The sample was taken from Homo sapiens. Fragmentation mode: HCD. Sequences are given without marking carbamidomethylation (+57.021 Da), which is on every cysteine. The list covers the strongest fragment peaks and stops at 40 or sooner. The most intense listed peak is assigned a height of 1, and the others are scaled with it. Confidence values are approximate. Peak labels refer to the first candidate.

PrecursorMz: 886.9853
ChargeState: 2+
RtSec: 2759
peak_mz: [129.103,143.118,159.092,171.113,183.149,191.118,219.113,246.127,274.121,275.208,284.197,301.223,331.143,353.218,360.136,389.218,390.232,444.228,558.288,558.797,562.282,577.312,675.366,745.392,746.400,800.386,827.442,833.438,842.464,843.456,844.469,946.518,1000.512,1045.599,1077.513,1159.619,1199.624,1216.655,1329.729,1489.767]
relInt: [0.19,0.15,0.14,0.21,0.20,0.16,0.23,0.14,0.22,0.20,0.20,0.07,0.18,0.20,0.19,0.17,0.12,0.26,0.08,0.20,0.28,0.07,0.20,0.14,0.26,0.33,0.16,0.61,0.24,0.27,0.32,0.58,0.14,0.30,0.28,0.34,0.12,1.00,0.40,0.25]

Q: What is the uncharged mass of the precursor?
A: Result 1771.956 Da; calc: (m/z − 1.00728) × 2.

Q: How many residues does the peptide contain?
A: Residues: 17.

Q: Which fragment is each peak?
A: 129.10 = y1-H2O, 143.12 = a2, 171.11 = b2, 246.13 = LC-CO internal, 274.12 = LC internal, 275.21 = y2, 284.20 = b3, 331.14 = CLG internal, 390.23 = y3, 444.23 = b4, 562.28 = y5, 675.37 = y6, 745.39 = y14++, 746.40 = y7, 827.44 = b8, 833.44 = y8, 946.52 = y9, 1045.60 = y10, 1159.62 = y11, 1199.62 = y12-NH3, 1216.66 = y12, 1329.73 = y13, 1489.77 = y14

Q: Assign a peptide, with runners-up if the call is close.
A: GLLCLGNVISALGDDKK (confidence 0.99)